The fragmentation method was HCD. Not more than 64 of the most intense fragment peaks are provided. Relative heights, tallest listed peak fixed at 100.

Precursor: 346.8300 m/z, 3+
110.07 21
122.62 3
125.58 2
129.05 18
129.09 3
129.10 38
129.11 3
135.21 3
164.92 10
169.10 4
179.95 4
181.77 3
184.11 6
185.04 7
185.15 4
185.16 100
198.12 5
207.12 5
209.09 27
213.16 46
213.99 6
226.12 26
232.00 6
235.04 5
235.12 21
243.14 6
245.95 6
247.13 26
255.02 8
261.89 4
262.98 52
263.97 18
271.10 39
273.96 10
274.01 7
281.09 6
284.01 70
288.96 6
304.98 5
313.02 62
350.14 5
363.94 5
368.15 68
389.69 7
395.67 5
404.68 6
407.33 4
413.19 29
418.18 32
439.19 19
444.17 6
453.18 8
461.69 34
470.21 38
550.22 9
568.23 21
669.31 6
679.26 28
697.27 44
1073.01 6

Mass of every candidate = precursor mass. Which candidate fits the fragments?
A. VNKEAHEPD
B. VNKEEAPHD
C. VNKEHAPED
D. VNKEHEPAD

Choice B, VNKEEAPHD. Looking at matched b and y ions, we get 4 for A, 7 for B, 4 for C and 4 for D.

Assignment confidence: almost certain, 99%
Annotation: 368.15: y3, 697.27: y6, 271.10: y2, 470.21: y8^2+, 461.69: y8-NH3^2+, 413.19: y7^2+, 679.26: y6-H2O, 110.07: immonium H, 568.23: y5, 439.19: y4, 550.22: y5-H2O, 404.68: y7-NH3^2+, 350.14: y3-H2O